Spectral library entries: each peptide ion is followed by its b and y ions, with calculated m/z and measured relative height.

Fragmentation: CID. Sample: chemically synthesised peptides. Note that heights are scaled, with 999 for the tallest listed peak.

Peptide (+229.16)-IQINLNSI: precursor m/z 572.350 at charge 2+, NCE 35
219.134	357	y2
333.177	357	y3
343.254	214	b1
446.261	143	y4
471.313	214	b2
560.304	285	y5
584.397	571	b3
673.388	71	y6
698.440	500	b4
811.524	928	b5
925.567	999	b6
1012.599	71	b7

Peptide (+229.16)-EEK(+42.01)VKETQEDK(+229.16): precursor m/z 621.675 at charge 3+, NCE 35
246.155	30	y2 2+
310.676	10	y3 2+
359.213	70	b1
374.706	160	y4 2+
376.276	979	y1
379.218	30	b4 2+
425.229	240	y5 2+
443.266	70	b5 2+
488.255	120	b2
489.751	100	y6 2+
491.303	989	y2
507.787	220	b6 2+
553.798	30	y7 2+
558.311	310	b7 2+
603.332	170	y8 2+
658.361	50	b3
686.862	150	b9 2+
688.385	50	y9 2+
744.375	110	b10 2+
748.404	999	y4
757.429	30	b4
849.452	480	y5
885.524	40	b5
978.494	160	y6
1014.567	60	b6
1115.615	50	b7

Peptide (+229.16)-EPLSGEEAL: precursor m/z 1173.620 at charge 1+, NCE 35
359.213	150	b1
456.266	80	b2
569.350	210	b3
605.278	30	y6
656.382	220	b4
713.403	120	b5
815.415	739	y8
842.446	509	b6
971.488	999	b7
1042.525	999	b8